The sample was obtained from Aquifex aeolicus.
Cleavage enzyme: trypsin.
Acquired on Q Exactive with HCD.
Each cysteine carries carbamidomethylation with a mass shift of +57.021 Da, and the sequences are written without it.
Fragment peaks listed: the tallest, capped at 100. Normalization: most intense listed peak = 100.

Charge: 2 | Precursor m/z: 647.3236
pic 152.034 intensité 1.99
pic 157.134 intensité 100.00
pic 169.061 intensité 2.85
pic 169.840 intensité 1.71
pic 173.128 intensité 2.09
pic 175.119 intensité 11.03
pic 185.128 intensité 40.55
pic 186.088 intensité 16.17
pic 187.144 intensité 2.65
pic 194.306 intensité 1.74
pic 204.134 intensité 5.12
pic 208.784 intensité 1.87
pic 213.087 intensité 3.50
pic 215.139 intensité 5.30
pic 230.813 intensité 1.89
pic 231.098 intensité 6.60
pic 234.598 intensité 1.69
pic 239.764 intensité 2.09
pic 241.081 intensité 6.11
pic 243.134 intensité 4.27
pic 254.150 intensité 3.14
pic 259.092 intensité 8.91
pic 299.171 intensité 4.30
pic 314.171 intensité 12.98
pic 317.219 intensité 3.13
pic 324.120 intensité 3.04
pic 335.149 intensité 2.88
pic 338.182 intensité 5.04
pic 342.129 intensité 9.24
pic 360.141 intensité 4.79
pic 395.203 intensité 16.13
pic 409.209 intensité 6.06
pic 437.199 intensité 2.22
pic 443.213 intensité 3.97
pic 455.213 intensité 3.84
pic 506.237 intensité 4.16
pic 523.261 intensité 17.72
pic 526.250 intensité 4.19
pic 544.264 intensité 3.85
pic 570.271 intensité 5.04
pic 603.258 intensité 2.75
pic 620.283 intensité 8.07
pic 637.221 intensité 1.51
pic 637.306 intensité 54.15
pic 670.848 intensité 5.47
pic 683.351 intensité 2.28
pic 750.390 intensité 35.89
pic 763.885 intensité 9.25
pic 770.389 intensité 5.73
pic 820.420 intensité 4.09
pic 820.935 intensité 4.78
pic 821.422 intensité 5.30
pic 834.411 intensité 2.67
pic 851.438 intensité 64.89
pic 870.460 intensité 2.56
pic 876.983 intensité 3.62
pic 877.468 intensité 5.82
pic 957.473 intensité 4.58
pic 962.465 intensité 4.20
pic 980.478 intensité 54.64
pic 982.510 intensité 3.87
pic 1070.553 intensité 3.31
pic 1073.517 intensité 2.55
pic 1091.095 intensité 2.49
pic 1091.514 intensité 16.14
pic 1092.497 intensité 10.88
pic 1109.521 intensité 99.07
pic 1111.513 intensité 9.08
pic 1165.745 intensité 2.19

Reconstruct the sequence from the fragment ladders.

The precursor m/z of 647.3236 at charge 2+ translates to a neutral mass of 1292.633 Da.

From a start of water plus a proton (19.018), the y ions read from the C-terminal end:
y1 175.119: +156.101 = R
y2 338.182: +163.063 = Y
y3 395.203: +57.021 = G
y4 523.261: +128.058 = Q
y5 637.306: +114.045 = N
y6 750.390: +113.084 = L/I
y7 851.438: +101.048 = T
y8 980.478: +129.040 = E
y9 1109.521: +129.043 = E
Delta mass, final y ion to intact peptide (MH+): 184.12 = a gap that fits A + L/I (order open)

The b ions, taken from the N-terminus, build up from a proton (1.007):
b2 185.128: +184.121 = a gap that fits A + L/I (order open)
b3 314.171: +129.043 = E
b4 443.213: +129.042 = E
b5 544.264: +101.051 = T

Partial sequence: [184.121 Da]EETLNQGYR. Read L as L or I.

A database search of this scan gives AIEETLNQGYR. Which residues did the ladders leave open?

- AI: calculated 184.121, observed 184.121
Peptide mass: 1292.636 Da (calculated).

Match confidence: almost certain
Peak labels: a2 157.134 | y9 1109.521 | y7 851.438 | y8 980.478 | y5 637.306 | b2 185.128 | y6 750.390 | y4 523.261 | int(QG) 186.088 | y9-H2O 1091.514 | y3 395.203 | b3 314.171 | y1 175.119 | y9-NH3 1092.497 | int(EET-H2O) 342.129 | int(EE) 259.092 | y5-NH3 620.283 | int(ET) 231.098 | int(EE-H2O) 241.081 | int(TL) 215.139 | y2 338.182 | int(EET) 360.141 | int(IE) 243.134 | y8-H2O 962.465 | b5-H2O 526.250 | y4-NH3 506.237 | b4 443.213 | b5 544.264 | int(ET-H2O) 213.087 | y7-NH3 834.411 | int(TL-CO) 187.144